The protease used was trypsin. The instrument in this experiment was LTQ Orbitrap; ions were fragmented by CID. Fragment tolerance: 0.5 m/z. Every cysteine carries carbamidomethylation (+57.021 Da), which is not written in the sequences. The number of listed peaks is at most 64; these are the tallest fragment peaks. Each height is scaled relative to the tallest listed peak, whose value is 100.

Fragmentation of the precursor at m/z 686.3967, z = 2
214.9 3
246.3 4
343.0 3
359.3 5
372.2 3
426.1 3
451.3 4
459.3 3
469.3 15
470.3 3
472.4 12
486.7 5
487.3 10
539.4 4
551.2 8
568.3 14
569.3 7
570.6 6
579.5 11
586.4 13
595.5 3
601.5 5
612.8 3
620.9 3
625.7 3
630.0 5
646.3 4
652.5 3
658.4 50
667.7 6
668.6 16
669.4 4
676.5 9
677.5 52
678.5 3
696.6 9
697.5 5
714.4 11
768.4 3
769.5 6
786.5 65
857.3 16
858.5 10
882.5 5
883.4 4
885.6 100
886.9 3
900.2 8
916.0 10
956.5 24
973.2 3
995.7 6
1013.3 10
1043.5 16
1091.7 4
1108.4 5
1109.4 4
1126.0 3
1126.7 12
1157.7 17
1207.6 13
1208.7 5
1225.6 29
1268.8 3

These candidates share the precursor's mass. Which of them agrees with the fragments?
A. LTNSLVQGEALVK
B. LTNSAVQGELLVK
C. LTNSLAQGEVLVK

B fits best.

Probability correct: 0.99
Labelled peaks:
mz,ion
246.3,y2+
359.3,y3+
459.3,a5+
469.3,b5-H2O+
472.4,y4+
487.3,b5+
568.3,b6-H2O+
579.5,y11++
586.4,b6+
601.5,y5+
630.0,y12++
658.4,y6+
677.5,precursor-H2O++
714.4,b7+
768.4,y7-H2O+
769.5,y7-NH3+
786.5,y7+
882.5,b9-H2O+
885.6,y8+
956.5,y9+
1043.5,y10+
1126.7,b11+
1157.7,y11+
1207.6,b12-H2O+
1225.6,b12+